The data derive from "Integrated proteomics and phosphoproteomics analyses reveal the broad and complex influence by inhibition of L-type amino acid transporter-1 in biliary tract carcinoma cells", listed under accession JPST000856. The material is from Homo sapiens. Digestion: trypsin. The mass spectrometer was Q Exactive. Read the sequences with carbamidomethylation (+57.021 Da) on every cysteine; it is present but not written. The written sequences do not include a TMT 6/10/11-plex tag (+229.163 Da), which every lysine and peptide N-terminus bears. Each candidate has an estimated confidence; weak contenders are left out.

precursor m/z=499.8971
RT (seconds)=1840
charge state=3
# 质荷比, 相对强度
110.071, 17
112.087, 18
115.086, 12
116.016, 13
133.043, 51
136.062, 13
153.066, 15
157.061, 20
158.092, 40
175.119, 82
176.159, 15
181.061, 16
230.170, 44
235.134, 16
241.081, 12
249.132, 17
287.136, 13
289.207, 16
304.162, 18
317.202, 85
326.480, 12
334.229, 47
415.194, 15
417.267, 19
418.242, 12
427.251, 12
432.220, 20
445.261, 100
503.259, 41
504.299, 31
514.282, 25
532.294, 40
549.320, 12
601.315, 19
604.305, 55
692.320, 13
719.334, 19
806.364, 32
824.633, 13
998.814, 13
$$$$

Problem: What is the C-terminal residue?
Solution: Arginine, R.

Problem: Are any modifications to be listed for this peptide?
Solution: No, nothing to report.

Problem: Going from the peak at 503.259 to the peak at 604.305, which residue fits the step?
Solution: gap=101.046; residue=threonine (T); residue mass=101.048

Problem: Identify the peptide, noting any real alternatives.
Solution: SQSCSDTAQER
Confidence: 0.99
Other contenders: none

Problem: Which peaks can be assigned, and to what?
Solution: immonium R-NH3 at 112.087, immonium C(cam) at 133.043, y1-NH3 at 158.092, y1 at 175.119, cleaved tag at 230.170, y2-NH3 at 287.136, a1 at 289.207, y2 at 304.162, b1 at 317.202, y3-NH3 at 415.194, a2 at 417.267, b2-H2O at 427.251, y3 at 432.220, b2 at 445.261, y4 at 503.259, a3 at 504.299, b3-H2O at 514.282, b3 at 532.294, y5 at 604.305, b4 at 692.320, y6 at 719.334, y7 at 806.364

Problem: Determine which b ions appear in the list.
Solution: b1, b2, b3 and b4.

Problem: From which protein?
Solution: E3 ubiquitin-protein ligase RNF169 (RNF169, Q8NCN4), residues 290 to 300.